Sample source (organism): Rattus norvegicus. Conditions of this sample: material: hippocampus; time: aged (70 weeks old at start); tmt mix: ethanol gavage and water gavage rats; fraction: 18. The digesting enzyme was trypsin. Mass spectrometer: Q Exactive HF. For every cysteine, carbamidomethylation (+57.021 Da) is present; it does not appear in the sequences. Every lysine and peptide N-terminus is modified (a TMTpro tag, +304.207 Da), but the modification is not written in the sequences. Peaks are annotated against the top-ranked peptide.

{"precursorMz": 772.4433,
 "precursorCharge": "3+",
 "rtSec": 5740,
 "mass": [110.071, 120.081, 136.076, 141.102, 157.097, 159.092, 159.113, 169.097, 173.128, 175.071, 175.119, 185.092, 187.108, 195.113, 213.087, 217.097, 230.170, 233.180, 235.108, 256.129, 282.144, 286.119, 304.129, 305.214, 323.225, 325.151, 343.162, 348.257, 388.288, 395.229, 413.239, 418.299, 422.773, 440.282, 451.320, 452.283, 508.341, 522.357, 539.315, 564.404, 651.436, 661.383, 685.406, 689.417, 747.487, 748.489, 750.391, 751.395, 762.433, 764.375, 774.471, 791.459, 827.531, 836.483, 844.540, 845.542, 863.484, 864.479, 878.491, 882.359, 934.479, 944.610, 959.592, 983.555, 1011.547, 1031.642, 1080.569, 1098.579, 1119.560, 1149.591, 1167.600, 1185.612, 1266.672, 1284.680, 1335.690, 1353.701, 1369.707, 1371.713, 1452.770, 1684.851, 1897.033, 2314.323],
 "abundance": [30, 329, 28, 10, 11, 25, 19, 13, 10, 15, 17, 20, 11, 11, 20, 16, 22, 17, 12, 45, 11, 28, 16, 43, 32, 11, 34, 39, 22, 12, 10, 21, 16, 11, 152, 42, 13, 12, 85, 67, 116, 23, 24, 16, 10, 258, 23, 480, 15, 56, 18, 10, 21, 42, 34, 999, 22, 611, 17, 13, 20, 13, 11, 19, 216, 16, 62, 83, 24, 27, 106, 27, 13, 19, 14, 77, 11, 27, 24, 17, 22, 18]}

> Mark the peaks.
* 845.542 = y5
* 864.479 = b5
* 751.395 = b4
* 120.081 = imm F
* 748.489 = y4
* 1011.547 = b6
* 451.320 = y1
* 651.436 = y3
* 1167.600 = b8-H2O
* 539.315 = b2
* 1098.579 = b7
* 1353.701 = b10-H2O
* 564.404 = y2
* 1080.569 = b7-H2O
* 305.214 = cleaved tag
* 836.483 = a5
* 452.283 = b1
* 1185.612 = b8
* 1371.713 = b10
* 1452.770 = b11-H2O
* 827.531 = y5-H2O
* 185.092 = SP internal
* 213.087 = PD internal
* 1284.680 = b9
* 159.113 = SV-CO internal
* 983.555 = a6
* 217.097 = FS-H2O internal
* 1031.642 = y7
* 175.071 = SS internal
* 1266.672 = b9-H2O
* 169.097 = SV-H2O internal
* 944.610 = y6
* 395.229 = PPSL internal
* 235.108 = FS internal
* 282.144 = PPS internal
* 187.108 = SV internal
* 157.097 = SP-CO internal
* 195.113 = PP internal

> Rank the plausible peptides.
FSPDIFSSVSVPPSLK
Confidence: 99%

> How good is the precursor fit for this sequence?
By calculation the m/z is 772.4429, which means an error of +0.5 ppm.